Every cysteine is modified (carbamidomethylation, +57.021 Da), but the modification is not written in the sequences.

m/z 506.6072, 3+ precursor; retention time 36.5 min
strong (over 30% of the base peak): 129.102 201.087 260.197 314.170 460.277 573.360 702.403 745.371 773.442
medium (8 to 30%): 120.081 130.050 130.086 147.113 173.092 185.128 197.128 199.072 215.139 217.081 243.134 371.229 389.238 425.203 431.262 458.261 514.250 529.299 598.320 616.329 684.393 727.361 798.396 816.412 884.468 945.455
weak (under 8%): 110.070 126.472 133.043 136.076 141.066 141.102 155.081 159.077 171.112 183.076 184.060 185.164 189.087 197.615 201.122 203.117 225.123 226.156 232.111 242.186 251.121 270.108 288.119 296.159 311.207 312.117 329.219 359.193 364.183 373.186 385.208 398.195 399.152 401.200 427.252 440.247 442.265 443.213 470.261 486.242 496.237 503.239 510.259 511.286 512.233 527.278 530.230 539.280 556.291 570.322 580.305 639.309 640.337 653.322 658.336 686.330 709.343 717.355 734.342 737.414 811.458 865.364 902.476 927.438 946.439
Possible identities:
#1 SKLEASEAEIAELK | 99%
Chemical formula: C65H112N16O25 | Explained intensity: 84% | Source protein: Uncharacterized protein (SMACR_03465, A0A8S8ZXP4) | Location: 298-311 | Species: Sordaria macrospora | Order taken from the database: S1-L3
Annotated peaks:
129.102  y1-H2O
130.086  y1-NH3
141.066  int. AS-H2O
147.113  y1
159.077  int. AS
173.092  int. EA-CO
183.076  int. EA-H2O
185.128  int. IA
189.087  int. SE-CO
199.072  int. SE-H2O
201.087  int. EA
215.139  int. LE-CO
217.081  int. SE
225.123  int. LE-H2O
242.186  y2-H2O
243.134  int. LE
260.197  y2
270.108  int. EAS-H2O
288.119  int. EAS
296.159  int. LEA-H2O
311.207  b3-H2O
314.170  int. LEA
329.219  b3
364.183  b7-H2O++
371.229  y3-H2O
373.186  b7++
385.208  int. AEIA
389.238  y3
401.200  int. LEAS
427.252  int. IAEL
440.247  b4-H2O
442.265  y4-H2O
443.213  int. EAEI
458.261  b4
460.277  y4
511.286  b5-H2O
529.299  b5
556.291  b11-H2O++
573.360  y5
598.320  b6-H2O
616.329  b6
684.393  y6-H2O
702.403  y6
727.361  b7-H2O
745.371  b7
773.442  y7
798.396  b8-H2O
816.412  b8
884.468  y8-H2O
902.476  y8
927.438  b9-H2O
945.455  b9

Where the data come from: Origin (species): Sordaria macrospora. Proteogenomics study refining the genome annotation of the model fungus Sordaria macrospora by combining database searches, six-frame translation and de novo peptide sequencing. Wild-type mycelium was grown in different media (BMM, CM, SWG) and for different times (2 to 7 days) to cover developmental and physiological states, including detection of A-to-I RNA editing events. Proteins were subjected to digestion with trypsin.